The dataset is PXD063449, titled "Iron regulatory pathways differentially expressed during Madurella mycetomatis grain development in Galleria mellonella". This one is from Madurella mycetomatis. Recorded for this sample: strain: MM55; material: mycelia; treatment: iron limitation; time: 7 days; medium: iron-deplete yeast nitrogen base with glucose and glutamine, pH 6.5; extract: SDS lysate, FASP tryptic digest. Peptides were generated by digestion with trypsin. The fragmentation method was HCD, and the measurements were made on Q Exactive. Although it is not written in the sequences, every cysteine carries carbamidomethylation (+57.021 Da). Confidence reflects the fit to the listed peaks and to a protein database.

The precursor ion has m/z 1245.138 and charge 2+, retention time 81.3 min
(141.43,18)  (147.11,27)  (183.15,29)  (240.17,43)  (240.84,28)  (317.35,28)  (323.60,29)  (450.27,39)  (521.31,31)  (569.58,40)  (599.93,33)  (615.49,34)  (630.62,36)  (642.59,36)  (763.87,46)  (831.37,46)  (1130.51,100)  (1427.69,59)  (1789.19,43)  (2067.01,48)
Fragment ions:
  147.11 y1
  450.27 y4
  521.31 y5
  763.87 b14++
  831.37 b7
  1130.51 b10
  1427.69 b13
Candidate: (-17.03)-QYVDRADGELPSLVAGSNIAGFVK 0.90
Chemical formula: C111H173N29O36 | Matched intensity: 44% | Backbone bonds with an ion: 7 of 23 | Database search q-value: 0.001 | Protein match: Glutamate dehydrogenase (MMYC01_205744, A0A175W1X3) | Protein positions: 416-439 | Taxon: Madurella mycetomatis | Neutral mass: 2488.261 Da | Residues whose order the peaks leave open: Q1-D7, G8-L10, P11-L13, A15-I19, G21-V23